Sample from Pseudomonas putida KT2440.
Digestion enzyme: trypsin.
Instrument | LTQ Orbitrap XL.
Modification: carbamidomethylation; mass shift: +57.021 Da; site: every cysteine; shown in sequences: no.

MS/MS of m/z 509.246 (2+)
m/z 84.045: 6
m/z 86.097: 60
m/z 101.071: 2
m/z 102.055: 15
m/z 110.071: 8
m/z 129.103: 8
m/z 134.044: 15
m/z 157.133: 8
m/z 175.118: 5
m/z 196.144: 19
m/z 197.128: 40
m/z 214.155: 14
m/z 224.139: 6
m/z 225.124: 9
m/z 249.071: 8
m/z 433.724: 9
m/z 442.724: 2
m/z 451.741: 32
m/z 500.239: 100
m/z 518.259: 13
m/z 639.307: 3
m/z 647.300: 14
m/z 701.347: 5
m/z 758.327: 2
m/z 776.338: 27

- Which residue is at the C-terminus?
  Aspartate, i.e. D.

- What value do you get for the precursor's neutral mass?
  Neutral mass = 2 × (m/z − 1.00728) = 1016.477 Da.

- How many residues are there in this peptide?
  Its length is 8 residues.

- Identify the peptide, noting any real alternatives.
  QLEERLDD
Estimated confidence: very high, 99%

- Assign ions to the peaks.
  84.045 is imm. E-H2O, 86.097 is imm. L/I, 101.071 is a1, 102.055 is imm. E, 134.044 is y1, 214.155 is a2, 224.139 is b2-H2O, 225.124 is b2-NH3, 249.071 is y2, 433.724 is b7-H2O++, 442.724 is b7++, 500.239 is b4, 518.259 is y4, 639.307 is b5-NH3, 647.300 is y5, 758.327 is y6-H2O, 776.338 is y6

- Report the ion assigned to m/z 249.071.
  The peak at m/z 249.071 belongs to y2, i.e. the last 2 residues (DD), charge 1+.

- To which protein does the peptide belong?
  Co-chaperone protein HscB homolog (hscB, Q88PK5), residues 166 to 173.

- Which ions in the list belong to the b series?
  b4 and b7.